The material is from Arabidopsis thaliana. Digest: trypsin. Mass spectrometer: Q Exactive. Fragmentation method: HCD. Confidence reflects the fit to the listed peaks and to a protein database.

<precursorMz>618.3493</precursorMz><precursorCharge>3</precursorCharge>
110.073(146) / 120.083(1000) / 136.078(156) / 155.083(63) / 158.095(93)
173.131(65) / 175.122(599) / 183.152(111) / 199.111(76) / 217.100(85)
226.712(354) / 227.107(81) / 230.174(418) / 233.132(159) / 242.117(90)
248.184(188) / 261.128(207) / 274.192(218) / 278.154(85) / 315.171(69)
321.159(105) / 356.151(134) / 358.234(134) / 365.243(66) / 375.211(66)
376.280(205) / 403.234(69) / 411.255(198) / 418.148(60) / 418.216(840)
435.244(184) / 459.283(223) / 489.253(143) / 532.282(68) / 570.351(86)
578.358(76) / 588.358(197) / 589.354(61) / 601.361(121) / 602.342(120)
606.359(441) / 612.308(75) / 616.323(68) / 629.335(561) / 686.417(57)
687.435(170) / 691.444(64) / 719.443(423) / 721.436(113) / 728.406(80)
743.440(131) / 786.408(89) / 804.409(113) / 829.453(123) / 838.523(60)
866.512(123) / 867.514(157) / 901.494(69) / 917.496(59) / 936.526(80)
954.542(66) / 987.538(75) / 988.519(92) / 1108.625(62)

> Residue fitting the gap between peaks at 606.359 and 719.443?
Spacing 113.084 -> leucine or isoleucine (L/I), residue mass 113.084.

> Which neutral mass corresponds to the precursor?
Using (m/z − 1.00728) × 3, the mass is 1852.026 Da.

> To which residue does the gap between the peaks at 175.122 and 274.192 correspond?
The match is valine (V): gap 99.070, residue mass 99.068.

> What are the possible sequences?
(tmt)-QTFLFSATVPEEVR
Assignment confidence: 99%
Also possible: none found

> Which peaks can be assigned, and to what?
m/z 120.083: F immonium
m/z 158.095: y1-17
m/z 175.122: y1
m/z 199.111: internal-PE-28
m/z 227.107: internal-PE
m/z 230.174: cleaved tag
m/z 274.192: y2
m/z 315.171: y5(2+)
m/z 356.151: internal-PEE
m/z 358.234: b1
m/z 403.234: y3
m/z 459.283: b2
m/z 532.282: y4
m/z 578.358: a3
m/z 606.359: b3
m/z 612.308: y5-17
m/z 629.335: y5
m/z 691.444: a4
m/z 719.443: b4
m/z 728.406: y6
m/z 829.453: y7
m/z 838.523: a5
m/z 866.512: b5
m/z 936.526: b6-17
m/z 987.538: y9